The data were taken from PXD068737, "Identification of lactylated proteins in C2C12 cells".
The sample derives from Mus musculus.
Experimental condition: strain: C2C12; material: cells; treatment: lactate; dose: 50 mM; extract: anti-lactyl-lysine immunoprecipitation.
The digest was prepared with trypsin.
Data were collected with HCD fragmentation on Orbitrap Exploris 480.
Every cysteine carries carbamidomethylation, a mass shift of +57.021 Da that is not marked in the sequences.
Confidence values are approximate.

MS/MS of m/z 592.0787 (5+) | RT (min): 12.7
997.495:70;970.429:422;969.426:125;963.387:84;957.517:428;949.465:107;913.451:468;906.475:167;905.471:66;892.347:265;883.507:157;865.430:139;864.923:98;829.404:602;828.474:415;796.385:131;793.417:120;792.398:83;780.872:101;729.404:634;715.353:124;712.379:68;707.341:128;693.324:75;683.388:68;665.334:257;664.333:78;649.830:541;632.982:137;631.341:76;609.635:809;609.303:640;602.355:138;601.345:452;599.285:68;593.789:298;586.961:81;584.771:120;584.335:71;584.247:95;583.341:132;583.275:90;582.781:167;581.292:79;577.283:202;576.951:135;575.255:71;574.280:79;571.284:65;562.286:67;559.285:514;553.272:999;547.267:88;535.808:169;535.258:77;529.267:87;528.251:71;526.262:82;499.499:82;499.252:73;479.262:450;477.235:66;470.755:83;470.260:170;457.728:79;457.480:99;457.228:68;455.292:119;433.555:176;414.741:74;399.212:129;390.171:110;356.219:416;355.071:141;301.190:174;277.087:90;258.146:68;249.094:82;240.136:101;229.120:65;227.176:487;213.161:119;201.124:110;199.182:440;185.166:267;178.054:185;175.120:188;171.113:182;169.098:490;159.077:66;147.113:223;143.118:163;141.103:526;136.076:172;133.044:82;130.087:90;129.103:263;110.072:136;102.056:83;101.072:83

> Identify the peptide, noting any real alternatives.
VASASGGSCDAPAPAPFN[+0.9840]HRPGSHLDSHR, confident

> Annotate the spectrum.
553.272	y14+++
609.635	y16+++ iso1
609.303	y16+++
829.404	y14++
649.830	y11++
913.451	y16++
892.347	b10+
665.334	y18+++
577.283	y15+++ iso1
175.120	y1+
171.113	b2+
433.555	y11+++
143.118	a2+
865.430	y15++ iso1
632.982	y17+++
110.072	imm H
576.951	y15+++
399.212	y3+
707.341	y12++
240.136	b3-H2O+
780.872	y13++
864.923	y15++
963.387	b11+
133.044	imm C(cam)
528.251	int(PAPFN[+0.9840])
997.495	y18++
258.146	b3+
599.285	b8-H2O+

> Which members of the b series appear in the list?
b2, b3, b10 and b11.

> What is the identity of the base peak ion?
m/z 553.272 = y14+++; the last 14 residues (PFNHRPGSHLDSHR), charge 3+.

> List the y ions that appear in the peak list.
y1, y3, y11, y12, y13, y14, y15, y16, y17 and y18.

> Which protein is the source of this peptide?
Isoform E2 of Drebrin (Dbn1, Q9QXS6-3), residues 300 to 328; the same sequence is also encoded elsewhere (other genes: 1).